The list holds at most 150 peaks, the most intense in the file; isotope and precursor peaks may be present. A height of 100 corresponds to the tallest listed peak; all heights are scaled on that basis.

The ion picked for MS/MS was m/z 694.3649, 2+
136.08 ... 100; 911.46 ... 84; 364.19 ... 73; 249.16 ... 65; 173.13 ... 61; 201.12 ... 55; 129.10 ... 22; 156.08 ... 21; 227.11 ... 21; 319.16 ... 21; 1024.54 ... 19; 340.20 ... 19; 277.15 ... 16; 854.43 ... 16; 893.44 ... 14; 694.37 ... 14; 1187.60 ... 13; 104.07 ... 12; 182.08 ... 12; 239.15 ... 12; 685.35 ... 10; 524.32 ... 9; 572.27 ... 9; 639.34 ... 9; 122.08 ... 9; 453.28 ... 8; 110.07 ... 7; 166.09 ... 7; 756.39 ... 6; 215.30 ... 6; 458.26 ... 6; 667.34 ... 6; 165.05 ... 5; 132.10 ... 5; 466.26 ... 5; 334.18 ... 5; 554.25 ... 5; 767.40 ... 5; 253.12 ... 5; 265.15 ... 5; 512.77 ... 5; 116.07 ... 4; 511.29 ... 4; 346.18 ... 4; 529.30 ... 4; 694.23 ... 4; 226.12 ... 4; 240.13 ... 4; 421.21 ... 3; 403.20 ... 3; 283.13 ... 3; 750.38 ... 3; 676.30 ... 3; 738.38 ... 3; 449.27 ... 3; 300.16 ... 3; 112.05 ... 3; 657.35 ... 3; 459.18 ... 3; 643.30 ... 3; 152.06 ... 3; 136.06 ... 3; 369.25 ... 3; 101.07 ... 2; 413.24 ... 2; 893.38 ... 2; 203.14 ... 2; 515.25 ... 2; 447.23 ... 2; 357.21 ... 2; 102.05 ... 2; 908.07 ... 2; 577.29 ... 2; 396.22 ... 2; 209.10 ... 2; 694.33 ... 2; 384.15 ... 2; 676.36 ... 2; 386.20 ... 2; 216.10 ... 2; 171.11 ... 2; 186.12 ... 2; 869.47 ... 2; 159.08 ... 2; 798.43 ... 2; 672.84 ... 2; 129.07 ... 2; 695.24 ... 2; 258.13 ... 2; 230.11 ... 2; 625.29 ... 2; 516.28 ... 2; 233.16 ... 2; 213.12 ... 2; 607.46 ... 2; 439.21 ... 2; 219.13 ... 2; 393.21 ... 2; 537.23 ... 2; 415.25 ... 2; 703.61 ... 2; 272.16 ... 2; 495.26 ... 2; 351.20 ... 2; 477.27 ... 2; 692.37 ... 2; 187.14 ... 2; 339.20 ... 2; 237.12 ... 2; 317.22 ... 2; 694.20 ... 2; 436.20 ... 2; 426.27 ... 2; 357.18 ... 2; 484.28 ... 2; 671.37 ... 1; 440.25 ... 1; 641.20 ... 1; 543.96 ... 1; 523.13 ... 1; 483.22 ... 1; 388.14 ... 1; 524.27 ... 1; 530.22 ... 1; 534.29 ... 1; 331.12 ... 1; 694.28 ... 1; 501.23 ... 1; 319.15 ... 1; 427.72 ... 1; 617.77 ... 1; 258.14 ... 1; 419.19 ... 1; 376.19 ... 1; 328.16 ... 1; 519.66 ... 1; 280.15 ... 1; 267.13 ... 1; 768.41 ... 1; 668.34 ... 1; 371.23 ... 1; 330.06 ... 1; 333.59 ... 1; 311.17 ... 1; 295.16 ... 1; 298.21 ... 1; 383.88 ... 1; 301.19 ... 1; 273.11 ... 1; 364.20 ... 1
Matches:
- SIYIGSQDALIAH: 99%
Modifications: none
Elemental formula: C62H98N16O20
Matched intensity: 66%
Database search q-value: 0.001
Peak labels: imm(Y) at 136.08, y9 at 911.46, b3 at 364.19, int(IY-CO) at 249.16, a2 at 173.13, b2 at 201.12, y1 at 156.08, y2 at 227.11, y10 at 1024.54, y3 at 340.20, int(IY) at 277.15, y8 at 854.43, y9-H2O at 893.44, y11 at 1187.60, y5 at 524.32, y6 at 639.34, y4 at 453.28, imm(H) at 110.07, int(YIG) at 334.18, y7 at 767.40, y10²⁺ at 512.77, b3-H2O at 346.18, int(IGS-H2O) at 240.13, int(YIGS) at 421.21, y7-NH3 at 750.38, a4 at 449.27, int(DAL) at 300.16, int(ALIA) at 369.25, imm(Q) at 101.07, int(DALI) at 413.24, y9-H2O²⁺ at 447.23, y2-H2O at 209.10, int(IGSQ) at 386.20, int(SQ) at 216.10, int(IG) at 171.11, b5-H2O at 516.28, b4 at 477.27, int(GSQD) at 388.14, b5 at 534.29, int(SQD) at 331.12, y8²⁺ at 427.72, int(IGS) at 258.14, y7 isotope at 768.41, y6-H2O²⁺ at 311.17, int(ALI) at 298.21

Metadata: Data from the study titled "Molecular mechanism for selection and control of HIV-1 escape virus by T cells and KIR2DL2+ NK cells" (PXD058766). Species listed for the study: Homo sapiens and Human immunodeficiency virus 1. Sample conditions: strain: CD4.221-C*12:02; material: B lymphoblastoid cells; treatment: HIV-1 NL4-3 infection; genotype: virus wild type; time: 3 days post infection; extract: HLA class I peptides (W6/32 immunoprecipitation); fraction: odd fraction pool. Data were acquired on peptides that had not been treated with a protease. Instrument = Q Exactive HF.